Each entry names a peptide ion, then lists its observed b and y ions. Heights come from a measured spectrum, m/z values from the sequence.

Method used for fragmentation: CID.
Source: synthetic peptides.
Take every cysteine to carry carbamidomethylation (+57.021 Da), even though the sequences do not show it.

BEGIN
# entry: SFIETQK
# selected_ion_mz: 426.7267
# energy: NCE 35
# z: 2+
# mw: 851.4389
n, mass, height, Ion
1, 147.113, 0.01, y1
2, 235.108, 0.36, b2
3, 253.134, 0.01, y4^2
4, 275.171, 0.01, y2
5, 309.676, 0.04, y5^2
6, 348.192, 0.07, b3
7, 376.219, 0.05, y3
8, 383.211, 0.02, y6^2
9, 477.234, 0.03, b4
10, 505.262, 0.20, y4
11, 578.282, 0.01, b5
12, 618.346, 1.00, y5
13, 706.341, 0.02, b6
14, 765.414, 0.01, y6
END

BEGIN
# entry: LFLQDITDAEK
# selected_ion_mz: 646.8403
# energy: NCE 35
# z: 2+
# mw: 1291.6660
n, mass, height, Ion
1, 261.160, 0.45, b2
2, 276.155, 0.02, y2
3, 282.137, 0.01, y5^2
4, 347.193, 0.07, y3
5, 374.244, 0.14, b3
6, 396.193, 0.01, y7^2
7, 460.222, 0.03, y8^2
8, 462.219, 0.17, y4
9, 502.302, 0.11, b4
10, 516.764, 0.59, y9^2
11, 563.267, 0.37, y5
12, 590.298, 0.14, y10^2
13, 617.329, 0.11, b5
14, 676.351, 0.20, y6
15, 730.413, 0.10, b6
16, 791.378, 0.77, y7
17, 831.461, 0.05, b7
18, 919.437, 0.65, y8
19, 946.488, 0.05, b8
20, 1017.525, 0.03, b9
21, 1032.521, 1.00, y9
22, 1146.568, 0.06, b10
23, 1179.589, 0.05, y10
END

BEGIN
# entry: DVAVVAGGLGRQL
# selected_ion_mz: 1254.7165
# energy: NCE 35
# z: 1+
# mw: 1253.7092
n, mass, height, Ion
1, 385.208, 0.01, b4
2, 416.262, 0.01, y3
3, 473.283, 0.01, y4
4, 484.277, 0.01, b5
5, 555.314, 0.01, b6
6, 586.367, 0.01, y5
7, 612.335, 0.01, b7
8, 643.389, 0.02, y6
9, 669.357, 0.02, b8
10, 700.410, 0.02, y7
11, 771.447, 0.02, y8
12, 782.441, 0.01, b9
13, 839.462, 0.01, b10
14, 870.516, 0.02, y9
15, 969.584, 0.01, y10
16, 995.563, 0.15, b11
17, 1040.621, 0.03, y11
18, 1123.622, 0.07, b12
19, 1139.690, 1.00, y12
END

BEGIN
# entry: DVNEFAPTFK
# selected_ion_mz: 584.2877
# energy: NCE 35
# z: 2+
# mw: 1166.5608
n, mass, height, Ion
1, 215.103, 0.11, b2
2, 282.163, 0.01, y5^2
3, 294.181, 0.02, y2
4, 329.146, 0.10, b3
5, 395.229, 0.02, y3
6, 420.219, 0.01, y7^2
7, 458.188, 0.44, b4
8, 477.240, 0.83, y8^2
9, 492.282, 1.00, y4
10, 526.774, 0.04, y9^2
11, 563.319, 0.65, y5
12, 605.257, 0.24, b5
13, 676.294, 0.67, b6
14, 710.387, 0.94, y6
15, 773.346, 0.01, b7
16, 839.430, 0.22, y7
17, 874.394, 0.01, b8
18, 953.473, 0.49, y8
19, 1021.463, 0.06, b9
END

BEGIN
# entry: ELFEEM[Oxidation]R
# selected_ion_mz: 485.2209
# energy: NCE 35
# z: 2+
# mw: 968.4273
n, mass, height, Ion
1, 175.119, 0.05, y1
2, 243.134, 0.14, b2
3, 290.623, 0.01, y4^2
4, 322.154, 0.29, y2
5, 364.158, 1.00, y5^2
6, 390.202, 0.04, b3
7, 420.700, 0.02, y6^2
8, 451.197, 0.84, y3
9, 519.245, 0.02, b4
10, 580.240, 0.70, y4
11, 648.288, 0.01, b5
12, 727.308, 0.50, y5
13, 795.323, 0.01, b6
14, 840.392, 0.01, y6
END

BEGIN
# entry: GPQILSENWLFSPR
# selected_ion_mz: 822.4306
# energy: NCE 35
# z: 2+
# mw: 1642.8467
n, mass, height, Ion
1, 272.172, 0.19, y2
2, 283.140, 0.05, b3
3, 359.204, 0.76, y3
4, 396.224, 0.09, b4
5, 460.243, 0.01, y7^2
6, 506.272, 0.55, y4
7, 509.308, 0.22, b5
8, 568.280, 0.01, y9^2
9, 596.340, 0.07, b6
10, 619.356, 0.37, y5
11, 681.364, 0.02, y11^2
12, 725.383, 0.11, b7
13, 745.394, 0.03, y12^2
14, 793.920, 0.21, y13^2
15, 805.436, 0.35, y6
16, 839.426, 0.02, b8
17, 919.478, 0.29, y7
18, 1025.505, 0.12, b9
19, 1048.521, 0.29, y8
20, 1135.553, 1.00, y9
21, 1138.589, 0.30, b10
22, 1248.637, 0.42, y10
23, 1285.658, 0.88, b11
24, 1361.721, 0.11, y11
25, 1372.690, 0.32, b12
26, 1469.742, 0.02, b13
27, 1489.780, 0.02, y12
END

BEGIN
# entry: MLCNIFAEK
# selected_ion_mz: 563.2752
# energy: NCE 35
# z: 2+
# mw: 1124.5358
n, mass, height, Ion
1, 245.132, 0.15, b2
2, 276.155, 0.04, y2
3, 304.176, 0.01, y5^2
4, 347.193, 0.12, y3
5, 361.198, 0.01, y6^2
6, 405.162, 0.10, b3
7, 441.213, 0.18, y7^2
8, 494.261, 0.20, y4
9, 497.755, 0.13, y8^2
10, 519.205, 0.03, b4
11, 607.345, 0.05, y5
12, 632.289, 0.10, b5
13, 721.388, 0.22, y6
14, 779.358, 0.05, b6
15, 850.395, 0.03, b7
16, 881.419, 1.00, y7
17, 979.438, 0.07, b8
18, 994.503, 0.11, y8
END

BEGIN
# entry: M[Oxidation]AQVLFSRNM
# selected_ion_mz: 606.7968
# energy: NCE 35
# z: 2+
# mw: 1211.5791
n, mass, height, Ion
1, 219.080, 0.10, b2
2, 264.101, 0.16, y2
3, 347.138, 0.28, b3
4, 384.197, 0.01, y6^2
5, 420.202, 0.16, y3
6, 446.207, 0.38, b4
7, 475.250, 0.17, b8^2
8, 497.761, 0.06, y8^2
9, 507.234, 0.63, y4
10, 532.271, 1.00, b9^2
11, 559.291, 0.49, b5
12, 654.303, 0.72, y5
13, 706.359, 0.27, b6
14, 767.387, 0.69, y6
15, 793.391, 0.10, b7
16, 866.455, 0.32, y7
17, 949.492, 0.23, b8
18, 994.514, 0.12, y8
19, 1063.535, 0.04, b9
20, 1065.551, 0.04, y9
END

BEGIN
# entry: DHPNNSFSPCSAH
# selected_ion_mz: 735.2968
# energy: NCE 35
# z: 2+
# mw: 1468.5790
n, mass, height, Ion
1, 227.114, 0.01, y2
2, 253.093, 0.33, b2
3, 314.146, 0.03, y3
4, 333.136, 0.01, b6^2
5, 350.146, 0.01, b3
6, 403.169, 0.01, y7^2
7, 406.670, 0.01, b7^2
8, 450.186, 0.01, b8^2
9, 464.189, 0.02, b4
10, 474.177, 0.02, y4
11, 571.229, 0.31, y5
12, 578.232, 0.05, b5
13, 609.254, 0.57, y11^2
14, 622.243, 0.01, b11^2
15, 658.261, 0.20, y6
16, 665.264, 0.05, b6
17, 677.783, 0.28, y12^2
18, 805.330, 0.09, y7
19, 812.332, 0.08, b7
20, 892.362, 0.09, y8
21, 899.364, 0.17, b8
22, 996.417, 0.01, b9
23, 1006.405, 0.08, y9
24, 1120.448, 0.07, y10
25, 1156.448, 0.03, b10
26, 1217.500, 1.00, y11
27, 1243.480, 0.02, b11
28, 1314.517, 0.18, b12
29, 1354.559, 0.01, y12
END

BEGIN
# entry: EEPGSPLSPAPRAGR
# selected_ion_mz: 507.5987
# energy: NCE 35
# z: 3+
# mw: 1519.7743
n, mass, height, Ion
1, 175.119, 0.01, y1
2, 232.140, 0.01, y2
3, 259.092, 0.16, b2
4, 278.669, 0.01, y5^2
5, 303.178, 0.01, y3
6, 314.188, 0.01, y6^2
7, 356.145, 0.01, b3
8, 362.714, 0.13, y7^2
9, 406.230, 0.23, y8^2
10, 413.167, 0.01, b4
11, 459.279, 0.01, y4
12, 462.772, 0.06, y9^2
13, 500.199, 0.03, b5
14, 511.299, 0.26, y10^2
15, 554.815, 0.04, y11^2
16, 556.331, 0.02, y5
17, 583.325, 0.07, y12^2
18, 597.251, 0.01, b6
19, 627.369, 0.01, y6
20, 631.852, 1.00, y13^2
21, 673.839, 0.01, b14^2
22, 696.373, 0.01, y14^2
23, 710.336, 0.01, b7
24, 724.421, 0.03, y7
25, 797.368, 0.01, b8
26, 811.453, 0.03, y8
27, 924.537, 0.01, y9
28, 965.457, 0.01, b10
END

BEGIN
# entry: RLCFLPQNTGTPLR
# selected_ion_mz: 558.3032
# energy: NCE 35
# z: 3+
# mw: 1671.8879
n, mass, height, Ion
1, 175.119, 0.03, y1
2, 193.132, 0.01, y3^2
3, 270.192, 0.01, b2
4, 272.166, 0.02, y5^2
5, 288.203, 0.01, y2
6, 289.149, 0.02, b4^2
7, 322.690, 0.01, y6^2
8, 345.691, 0.09, b5^2
9, 379.711, 0.02, y7^2
10, 385.256, 0.13, y3
11, 394.218, 0.05, b6^2
12, 430.223, 0.05, b3
13, 443.741, 0.07, y8^2
14, 458.247, 0.18, b7^2
15, 486.303, 0.07, y4
16, 492.267, 0.40, y9^2
17, 515.269, 0.24, b8^2
18, 543.325, 0.46, y5
19, 548.809, 0.04, y10^2
20, 565.792, 0.42, b9^2
21, 577.292, 0.21, b4
22, 594.303, 0.07, b10^2
23, 622.343, 0.02, y11^2
24, 644.373, 0.20, y6
25, 644.827, 0.20, b11^2
26, 690.376, 1.00, b5
27, 693.353, 0.13, b12^2
28, 702.359, 0.04, y12^2
29, 749.895, 0.05, b13^2
30, 758.416, 0.15, y7
31, 787.428, 0.01, b6
32, 886.474, 0.01, y8
33, 915.487, 0.11, b7
34, 983.527, 0.06, y9
35, 1029.530, 0.03, b8
36, 1096.611, 0.01, y10
37, 1130.578, 0.01, b9
38, 1187.599, 0.01, b10
39, 1385.699, 0.01, b12
END

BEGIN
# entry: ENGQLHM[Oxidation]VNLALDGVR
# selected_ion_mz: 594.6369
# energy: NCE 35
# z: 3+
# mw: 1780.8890
n, mass, height, Ion
1, 175.119, 0.01, y1
2, 244.093, 0.02, b2
3, 274.187, 0.01, y2
4, 280.164, 0.02, y5^2
5, 301.114, 0.01, b3
6, 315.682, 0.02, y6^2
7, 331.209, 0.18, y3
8, 372.224, 0.03, y7^2
9, 429.173, 0.04, b4
10, 429.246, 0.04, y8^2
11, 446.236, 0.42, y4
12, 463.213, 0.05, b8^2
13, 478.780, 0.03, y9^2
14, 520.235, 0.08, b9^2
15, 542.257, 0.02, b5
16, 552.298, 0.06, y10^2
17, 559.320, 1.00, y5
18, 576.777, 0.29, b10^2
19, 612.296, 0.15, b11^2
20, 620.827, 0.06, y11^2
21, 630.357, 0.60, y6
22, 668.838, 0.09, b12^2
23, 677.369, 0.15, y12^2
24, 679.316, 0.01, b6
25, 726.351, 0.07, b13^2
26, 741.398, 0.04, y13^2
27, 743.441, 0.19, y7
28, 754.862, 0.05, b14^2
29, 769.909, 0.21, y14^2
30, 804.396, 0.08, b15^2
31, 826.351, 0.03, b7
32, 826.930, 0.03, y15^2
33, 857.484, 0.10, y8
34, 925.420, 0.02, b8
35, 956.552, 0.01, y9
36, 1039.463, 0.01, b9
37, 1152.547, 0.01, b10
38, 1223.584, 0.01, b11
END

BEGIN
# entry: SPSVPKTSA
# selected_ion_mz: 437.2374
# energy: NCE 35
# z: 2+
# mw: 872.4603
n, mass, height, Ion
1, 177.087, 0.01, y2
2, 185.092, 0.19, b2
3, 252.145, 0.08, y5^2
4, 272.124, 0.03, b3
5, 278.135, 0.01, y3
6, 298.674, 0.01, b6^2
7, 345.195, 0.02, y7^2
8, 371.193, 0.20, b4
9, 392.714, 0.41, b8^2
10, 393.721, 0.22, y8^2
11, 406.230, 0.02, y4
12, 468.245, 0.01, b5
13, 503.282, 1.00, y5
14, 596.340, 0.01, b6
15, 602.351, 0.07, y6
16, 689.383, 0.26, y7
17, 697.388, 0.02, b7
18, 784.420, 0.03, b8
19, 786.436, 0.01, y8
END